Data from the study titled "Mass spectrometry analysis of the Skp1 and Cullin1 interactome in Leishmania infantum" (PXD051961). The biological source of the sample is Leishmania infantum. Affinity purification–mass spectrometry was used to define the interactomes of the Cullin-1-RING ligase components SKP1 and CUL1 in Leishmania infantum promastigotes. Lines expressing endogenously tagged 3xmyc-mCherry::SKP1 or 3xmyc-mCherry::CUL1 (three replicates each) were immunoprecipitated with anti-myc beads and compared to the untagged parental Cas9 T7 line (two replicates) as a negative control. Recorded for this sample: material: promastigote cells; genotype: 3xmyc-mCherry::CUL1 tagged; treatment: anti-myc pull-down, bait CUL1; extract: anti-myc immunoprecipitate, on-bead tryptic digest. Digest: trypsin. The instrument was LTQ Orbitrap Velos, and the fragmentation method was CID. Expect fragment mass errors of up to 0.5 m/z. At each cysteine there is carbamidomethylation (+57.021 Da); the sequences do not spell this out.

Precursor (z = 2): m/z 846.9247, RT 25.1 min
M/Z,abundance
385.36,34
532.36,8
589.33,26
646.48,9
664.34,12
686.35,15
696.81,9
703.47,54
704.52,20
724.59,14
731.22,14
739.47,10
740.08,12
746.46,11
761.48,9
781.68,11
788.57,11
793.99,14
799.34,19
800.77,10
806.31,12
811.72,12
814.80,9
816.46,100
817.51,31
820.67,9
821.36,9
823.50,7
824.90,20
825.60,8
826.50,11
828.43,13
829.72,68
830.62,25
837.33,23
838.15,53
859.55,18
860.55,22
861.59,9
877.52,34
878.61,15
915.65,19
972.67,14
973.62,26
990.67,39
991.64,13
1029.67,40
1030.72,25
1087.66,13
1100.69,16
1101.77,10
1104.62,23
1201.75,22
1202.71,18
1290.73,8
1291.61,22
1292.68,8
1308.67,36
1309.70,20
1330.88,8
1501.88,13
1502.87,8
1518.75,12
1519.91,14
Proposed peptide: NTFETANVINGM(+15.99)PLR (very high, 99%)
Formula: C72H117N21O24S
Mass error: +2.8 ppm
Share of listed intensity explained: 70%
Residues whose order the peaks leave open: N1-T2, P13-L14
Annotation: 385.36 y3, 532.36 y4, 589.33 y5, 703.47 y6, 816.46 y7, 915.65 y8, 1029.67 y9, 1100.69 y10, 1201.75 y11, 1330.88 y12, 739.47 y13(2+), 664.34 b6, 877.52 b8, 990.67 b9, 1104.62 b10, 1308.67 b12, 1518.75 b14, 646.48 b6-H2O, 761.48 b7-NH3, 859.55 b8-H2O, 860.55 b8-NH3, 972.67 b9-H2O, 973.62 b9-NH3, 1087.66 b10-NH3, 1290.73 b12-H2O, 1291.61 b12-NH3, 1501.88 b14-NH3, 838.15 parent-H2O(2+), 704.52 y6 isotope, 817.51 y7 isotope, 861.59 b8-NH3 isotope, 878.61 b8 isotope, 991.64 b9 isotope, 1030.72 y9 isotope, 1101.77 y10 isotope, 1202.71 y11 isotope, 1292.68 b12-NH3 isotope, 1309.70 b12 isotope, 1502.87 b14-NH3 isotope